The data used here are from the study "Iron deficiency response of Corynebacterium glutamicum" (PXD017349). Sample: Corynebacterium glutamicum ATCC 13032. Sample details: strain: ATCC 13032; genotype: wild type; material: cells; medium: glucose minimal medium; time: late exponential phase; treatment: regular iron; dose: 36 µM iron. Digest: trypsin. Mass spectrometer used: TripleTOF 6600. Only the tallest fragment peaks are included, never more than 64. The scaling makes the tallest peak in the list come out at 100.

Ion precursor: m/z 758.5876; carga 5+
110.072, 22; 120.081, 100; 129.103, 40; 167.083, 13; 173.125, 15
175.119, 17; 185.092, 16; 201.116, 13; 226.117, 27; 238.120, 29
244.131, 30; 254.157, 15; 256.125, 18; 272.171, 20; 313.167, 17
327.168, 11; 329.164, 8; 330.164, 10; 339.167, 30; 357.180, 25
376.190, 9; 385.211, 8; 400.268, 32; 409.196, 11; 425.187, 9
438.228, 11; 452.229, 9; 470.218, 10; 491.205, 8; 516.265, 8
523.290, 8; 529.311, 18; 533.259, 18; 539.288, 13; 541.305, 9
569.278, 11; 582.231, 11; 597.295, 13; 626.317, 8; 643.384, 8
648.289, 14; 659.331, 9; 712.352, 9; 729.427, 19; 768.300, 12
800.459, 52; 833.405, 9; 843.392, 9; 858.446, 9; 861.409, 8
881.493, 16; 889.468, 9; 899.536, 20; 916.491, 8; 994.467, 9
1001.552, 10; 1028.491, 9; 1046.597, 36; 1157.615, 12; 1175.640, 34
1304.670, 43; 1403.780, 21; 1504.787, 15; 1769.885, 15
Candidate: STDKTDKLIADHGSEGNFIPSATVEEFVASLEKPR [90%]
Modified residues: none | Calculated monoisotopic mass: 3787.8905 Da | Intensity explained: 55% | Backbone bonds with an ion: 15 of 34 | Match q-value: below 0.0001 | Protein: 6-phosphogluconate dehydrogenase, decarboxylating (Cgl1452, Q8NQI2)
Peak assignments: 110.072 H immonium, 120.081 F immonium, 167.083 int PS-H2O, 175.119 y1, 185.092 int PS, 244.131 int DK, 272.171 y2, 330.164 int TVE, 357.180 int PSAT, 376.190 int EFV, 400.268 y3, 529.311 y4, 533.259 b5, 648.289 b6, 729.427 y6, 800.459 y7, 889.468 b8, 899.536 y8, 1001.552 y18-H2O++, 1046.597 y9, 1157.615 y10-H2O, 1175.640 y10, 1304.670 y11, 1403.780 y12, 1504.787 y13